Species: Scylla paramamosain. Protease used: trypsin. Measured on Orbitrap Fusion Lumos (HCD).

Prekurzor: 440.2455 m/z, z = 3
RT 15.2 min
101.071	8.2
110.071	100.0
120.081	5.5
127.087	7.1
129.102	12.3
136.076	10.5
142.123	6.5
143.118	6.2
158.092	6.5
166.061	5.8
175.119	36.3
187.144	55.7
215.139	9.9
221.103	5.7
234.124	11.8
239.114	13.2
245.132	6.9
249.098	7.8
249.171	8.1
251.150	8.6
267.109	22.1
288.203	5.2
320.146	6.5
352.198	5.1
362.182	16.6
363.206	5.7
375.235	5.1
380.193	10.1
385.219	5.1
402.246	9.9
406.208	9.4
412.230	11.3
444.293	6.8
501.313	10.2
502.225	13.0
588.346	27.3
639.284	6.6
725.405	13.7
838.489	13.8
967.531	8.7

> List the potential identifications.
TIHELHSVNLR (confident)

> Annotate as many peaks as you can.
175.12: y1
288.20: y2
402.25: y3
501.31: y4
588.35: y5
725.41: y6
363.21: y6^2+
838.49: y7
967.53: y8
215.14: b2
352.20: b3
158.09: y1-NH3
385.22: y3-NH3
187.14: a2
239.11: internal HE-CO
249.10: internal HE-H2O
251.15: internal IH
267.11: internal HE
362.18: internal IHE-H2O
380.19: internal IHE
110.07: imm(H)